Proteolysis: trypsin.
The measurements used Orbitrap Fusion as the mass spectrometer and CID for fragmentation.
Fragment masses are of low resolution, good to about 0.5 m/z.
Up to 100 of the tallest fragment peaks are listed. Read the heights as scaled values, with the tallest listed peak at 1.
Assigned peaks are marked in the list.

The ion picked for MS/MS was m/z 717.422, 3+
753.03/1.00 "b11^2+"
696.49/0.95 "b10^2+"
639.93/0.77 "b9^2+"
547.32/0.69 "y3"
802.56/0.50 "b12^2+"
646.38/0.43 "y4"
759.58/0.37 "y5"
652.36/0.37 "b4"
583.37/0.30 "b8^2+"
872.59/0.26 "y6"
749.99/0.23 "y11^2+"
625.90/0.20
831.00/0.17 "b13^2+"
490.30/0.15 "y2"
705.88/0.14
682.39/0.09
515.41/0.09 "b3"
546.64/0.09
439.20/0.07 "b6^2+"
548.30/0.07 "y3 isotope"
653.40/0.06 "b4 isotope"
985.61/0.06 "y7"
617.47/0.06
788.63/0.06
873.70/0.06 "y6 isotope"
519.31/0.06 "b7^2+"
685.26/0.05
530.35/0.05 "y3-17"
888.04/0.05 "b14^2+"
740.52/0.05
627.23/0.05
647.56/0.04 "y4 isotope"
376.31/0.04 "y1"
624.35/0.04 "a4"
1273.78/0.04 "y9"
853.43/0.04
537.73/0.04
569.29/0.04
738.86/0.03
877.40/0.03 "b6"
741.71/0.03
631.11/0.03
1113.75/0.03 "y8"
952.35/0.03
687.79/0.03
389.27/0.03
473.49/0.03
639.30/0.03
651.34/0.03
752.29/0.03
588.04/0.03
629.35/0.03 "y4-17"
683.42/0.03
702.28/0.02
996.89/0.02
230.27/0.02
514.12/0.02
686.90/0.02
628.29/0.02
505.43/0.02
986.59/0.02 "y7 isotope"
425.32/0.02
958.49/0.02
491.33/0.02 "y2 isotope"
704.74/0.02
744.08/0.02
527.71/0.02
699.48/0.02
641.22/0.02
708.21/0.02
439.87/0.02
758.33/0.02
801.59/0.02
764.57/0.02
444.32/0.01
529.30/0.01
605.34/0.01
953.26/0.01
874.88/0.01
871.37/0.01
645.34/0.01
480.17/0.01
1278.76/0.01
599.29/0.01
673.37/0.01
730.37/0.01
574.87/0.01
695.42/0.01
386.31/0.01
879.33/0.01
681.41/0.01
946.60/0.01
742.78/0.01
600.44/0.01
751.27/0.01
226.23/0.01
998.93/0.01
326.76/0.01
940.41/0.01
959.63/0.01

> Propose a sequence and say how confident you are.
1. [+229.1629]-TLAHPQC[+57.0215]QIILVGNK[+229.1629] - high

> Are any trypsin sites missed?
No site was missed.

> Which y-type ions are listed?
y1, y2, y3, y4, y5, y6, y7, y8, y9 and y11.